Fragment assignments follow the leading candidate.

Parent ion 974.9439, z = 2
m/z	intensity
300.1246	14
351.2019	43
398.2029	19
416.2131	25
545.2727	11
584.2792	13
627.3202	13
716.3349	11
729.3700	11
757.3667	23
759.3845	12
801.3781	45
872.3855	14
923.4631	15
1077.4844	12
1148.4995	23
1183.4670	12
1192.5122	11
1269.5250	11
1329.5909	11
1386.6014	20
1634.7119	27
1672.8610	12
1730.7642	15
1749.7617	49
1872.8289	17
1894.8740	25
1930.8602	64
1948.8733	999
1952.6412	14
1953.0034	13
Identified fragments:
1948.8733  p
801.3781  y7
351.2019  y3
1634.7119  y14
416.2131  b4
1148.4995  b10
757.3667  b7
1386.6014  y12
398.2029  b4-H2O
1730.7642  y15-H2O
872.3855  b8
627.3202  y5
1077.4844  y9
1192.5122  y10
729.3700  a7
545.2727  b5-H2O
1329.5909  y11
ID: SLNTFGHDEFSSFEFGK (99%)
PTMs: none
Molecular formula: C89H121N21O29
Precursor mass error: +4.8 ppm
Matched intensity: 83%
Species: Mus musculus
Neutral mass: 1947.873 Da
Peptide ends: one end was not made by the enzyme

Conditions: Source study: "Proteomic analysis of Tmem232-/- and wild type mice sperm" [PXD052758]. The sample material stems from Mus musculus. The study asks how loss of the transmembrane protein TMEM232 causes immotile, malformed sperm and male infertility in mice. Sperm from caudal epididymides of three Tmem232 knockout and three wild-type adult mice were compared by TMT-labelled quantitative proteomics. Sample details: material: sperm from caudal epididymis; time: 8 weeks old; multiplexed genotypes: Tmem232 knockout and wild type. Enzymatic digestion was performed using trypsin. The instrument used was timsTOF Pro. Note that fragments of known charge are reported as if singly charged.